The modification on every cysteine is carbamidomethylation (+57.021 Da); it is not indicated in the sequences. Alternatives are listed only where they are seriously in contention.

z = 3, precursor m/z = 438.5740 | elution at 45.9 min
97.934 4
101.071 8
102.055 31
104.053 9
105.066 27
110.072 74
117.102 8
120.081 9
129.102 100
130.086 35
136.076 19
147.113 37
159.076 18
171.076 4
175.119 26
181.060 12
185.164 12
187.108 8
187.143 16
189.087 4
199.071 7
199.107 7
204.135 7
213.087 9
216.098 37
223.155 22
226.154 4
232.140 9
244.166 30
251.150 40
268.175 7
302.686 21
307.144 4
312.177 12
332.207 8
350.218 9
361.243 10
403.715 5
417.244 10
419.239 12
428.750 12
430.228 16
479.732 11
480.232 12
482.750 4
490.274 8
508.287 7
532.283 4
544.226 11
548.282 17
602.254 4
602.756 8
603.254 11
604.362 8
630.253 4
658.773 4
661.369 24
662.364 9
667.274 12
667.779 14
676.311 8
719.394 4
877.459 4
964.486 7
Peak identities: y1 +K at 147.11 | y3 +TL at 361.24 | y5 +DK at 604.36 | y5^2+ at 302.69 | y6 +D at 719.39 | y7^2+ +S at 403.72 | y8 +A at 877.46 | y9 +S at 964.49 | y9^2+ at 482.75 | y10^2+ +V at 532.28 | b2 +HL at 251.15 | b3 +V at 350.22 | b5 +SA at 508.29 | y1-H2O at 129.10 | y1-NH3 at 130.09 | y8-H2O^2+ at 430.23 | b3-H2O at 332.21 | b4-H2O at 419.24 | b5-H2O at 490.27 | a2 at 223.16 | imm H at 110.07
Call: HLVSASDDKTLK
Confidence: 99%
Modified residues: none | Calculated mass: 1312.6987 Da | Mass error: +1.1 ppm | Intensity explained: 45% | Bonds covered: 8 of 11 | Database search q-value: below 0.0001 | Organism: Nematostella vectensis | Observed mass: 1312.700 Da | Residues whose order the peaks leave open: H1-L2, D8-K9, T10-L11

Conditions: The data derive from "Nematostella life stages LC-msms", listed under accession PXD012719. In terms of species, the sample is from Nematostella vectensis. The proteins underwent trypsin digestion. Instrument: Q Exactive, HCD.